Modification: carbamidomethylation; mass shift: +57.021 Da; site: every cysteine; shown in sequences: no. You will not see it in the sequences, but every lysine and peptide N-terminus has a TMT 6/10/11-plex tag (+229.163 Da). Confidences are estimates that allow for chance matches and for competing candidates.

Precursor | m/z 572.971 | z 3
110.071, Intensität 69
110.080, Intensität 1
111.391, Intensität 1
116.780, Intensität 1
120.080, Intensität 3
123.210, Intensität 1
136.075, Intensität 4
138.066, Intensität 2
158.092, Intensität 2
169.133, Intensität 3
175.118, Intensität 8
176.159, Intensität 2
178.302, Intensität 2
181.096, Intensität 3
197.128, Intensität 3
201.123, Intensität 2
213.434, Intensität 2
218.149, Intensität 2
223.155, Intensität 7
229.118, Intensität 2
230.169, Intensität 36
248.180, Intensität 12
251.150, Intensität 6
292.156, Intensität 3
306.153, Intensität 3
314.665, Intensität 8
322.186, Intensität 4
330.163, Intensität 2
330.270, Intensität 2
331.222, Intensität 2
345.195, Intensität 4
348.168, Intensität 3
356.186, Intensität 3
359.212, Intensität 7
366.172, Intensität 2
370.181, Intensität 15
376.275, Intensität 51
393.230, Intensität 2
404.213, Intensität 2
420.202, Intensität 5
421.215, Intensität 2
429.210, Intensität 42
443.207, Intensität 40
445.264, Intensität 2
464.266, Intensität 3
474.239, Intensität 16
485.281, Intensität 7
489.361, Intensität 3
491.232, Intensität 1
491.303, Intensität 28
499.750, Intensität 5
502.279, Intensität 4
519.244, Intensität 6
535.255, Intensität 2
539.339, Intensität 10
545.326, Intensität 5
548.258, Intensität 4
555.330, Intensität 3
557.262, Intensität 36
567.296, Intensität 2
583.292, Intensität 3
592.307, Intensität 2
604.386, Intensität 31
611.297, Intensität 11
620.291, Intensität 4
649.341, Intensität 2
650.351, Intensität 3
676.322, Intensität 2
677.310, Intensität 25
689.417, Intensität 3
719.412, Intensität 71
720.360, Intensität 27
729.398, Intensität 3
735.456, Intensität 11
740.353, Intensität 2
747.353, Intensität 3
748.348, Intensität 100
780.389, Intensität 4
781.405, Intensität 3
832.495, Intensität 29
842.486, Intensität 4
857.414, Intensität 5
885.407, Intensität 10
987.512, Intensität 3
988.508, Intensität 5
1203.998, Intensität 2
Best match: ECTGAHIDIDK (99%)
Modifications: only the fixed ones
Formula: C67[13C]8H123N17[15N]2O24S
Monoisotopic mass: 1715.8918 Da
Share of listed intensity explained: 66%
Cleavages seen: 10 of 10
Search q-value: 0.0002
From protein: Ankyrin repeat domain-containing protein 17 (Ankrd17, Q99NH0)
Organism: Mus musculus
Precursor neutral mass: 1715.891 Da
Order taken from the database: none
Marked peaks: 110.071 (H immonium), 201.123 (int(ID-CO)), 223.155 (int(HI-CO)), 229.118 (int(ID)), 230.169 (cleaved tag), 251.150 (int(HI)), 322.186 (int(AHI)), 359.212 (b1), 376.275 (y1), 443.207 (b6(2+)), 485.281 (y6(2+)), 491.303 (y2), 499.750 (b7(2+)), 519.244 (b2), 548.258 (b8-H2O(2+)), 557.262 (b8(2+)), 567.296 (precursor-NH3(3+)), 604.386 (y3), 620.291 (b3), 677.310 (b4), 719.412 (y4), 748.348 (b5), 832.495 (y5), 857.414 (a6), 885.407 (b6)

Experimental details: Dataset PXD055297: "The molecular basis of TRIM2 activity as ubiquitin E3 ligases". Organisms in this study: Homo sapiens and Mus musculus. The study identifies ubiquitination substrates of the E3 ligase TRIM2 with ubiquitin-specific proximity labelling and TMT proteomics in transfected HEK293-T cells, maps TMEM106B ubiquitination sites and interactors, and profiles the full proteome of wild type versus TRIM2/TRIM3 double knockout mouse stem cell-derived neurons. Proteolysis: trypsin. Note that fragmentation was by HCD.